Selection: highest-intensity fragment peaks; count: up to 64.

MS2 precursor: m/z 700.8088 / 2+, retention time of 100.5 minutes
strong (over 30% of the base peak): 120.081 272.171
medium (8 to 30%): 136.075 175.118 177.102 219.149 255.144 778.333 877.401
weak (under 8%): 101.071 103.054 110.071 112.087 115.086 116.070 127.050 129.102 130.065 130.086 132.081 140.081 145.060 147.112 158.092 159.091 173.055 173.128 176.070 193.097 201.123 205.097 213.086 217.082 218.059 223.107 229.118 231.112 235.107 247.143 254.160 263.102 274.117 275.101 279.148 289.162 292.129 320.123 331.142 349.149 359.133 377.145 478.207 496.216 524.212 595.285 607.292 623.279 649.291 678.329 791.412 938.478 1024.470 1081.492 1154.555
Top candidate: N[+0.9840]GFGFVEFDDPR (confident)
Modified residues: deamidation on N1 | Intensity explained: 75% | Cleavages seen: 8 of 11 | Measured neutral mass: 1399.603 Da
Explained peaks:
112.087  Imm-R-NH3
120.081  Imm-F
145.060  a2
158.092  y1-NH3
173.055  b2
175.118  y1
177.102  internal GF-CO
201.123  internal VE-CO
205.097  internal GF
213.086  internal DP
219.149  internal FV-CO
229.118  internal VE
235.107  internal FD-CO
247.143  internal FV
254.160  y2-H2O
255.144  y2-NH3
263.102  internal FD
272.171  y2
292.129  a3
320.123  b3
349.149  a4
359.133  b4-H2O
377.145  b4
496.216  a5
524.212  b5
595.285  a6
623.279  b6
649.291  y5
778.333  y6
877.401  y7
1024.470  y8
1081.492  y9

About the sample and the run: Taxon: Brugia malayi. Conditions of this sample: material: microfilariae; time: microfilariae; treatment: PNGase F deglycosylation in 18O water; extract: total tryptic peptides (no enrichment). Proteolytic enzyme: trypsin. Recorded with HCD fragmentation (instrument: Q Exactive).